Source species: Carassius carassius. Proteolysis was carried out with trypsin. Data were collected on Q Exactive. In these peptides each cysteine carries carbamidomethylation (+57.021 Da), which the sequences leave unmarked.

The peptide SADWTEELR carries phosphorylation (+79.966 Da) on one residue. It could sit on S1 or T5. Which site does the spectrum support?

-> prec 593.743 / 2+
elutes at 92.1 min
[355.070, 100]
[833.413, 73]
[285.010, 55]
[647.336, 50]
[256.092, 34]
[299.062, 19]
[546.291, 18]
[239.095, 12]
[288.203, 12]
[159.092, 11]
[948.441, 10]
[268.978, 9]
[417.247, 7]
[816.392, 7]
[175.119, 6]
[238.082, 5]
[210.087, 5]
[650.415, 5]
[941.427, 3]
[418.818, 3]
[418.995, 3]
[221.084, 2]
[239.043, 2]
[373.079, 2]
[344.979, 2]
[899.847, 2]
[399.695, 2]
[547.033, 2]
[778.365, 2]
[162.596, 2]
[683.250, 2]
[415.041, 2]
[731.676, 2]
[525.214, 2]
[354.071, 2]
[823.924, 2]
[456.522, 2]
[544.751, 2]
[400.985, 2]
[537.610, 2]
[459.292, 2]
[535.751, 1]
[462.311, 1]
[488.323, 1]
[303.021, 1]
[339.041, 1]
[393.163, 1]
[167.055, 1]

A modification at S1 accounts for y5 at 647.336, y6 at 833.413 and y7 at 948.441, whereas one at T5 does not. The modification resides on S1; written in full, S(+79.97)ADWTEELR.

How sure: secure
Explained peaks:
159.092,imm W
175.119,y1
239.043,b2
256.092,b3-98
288.203,y2
354.071,b3
417.247,y3
544.751,parent-98^2
546.291,y4
647.336,y5
816.392,y6-17
833.413,y6
948.441,y7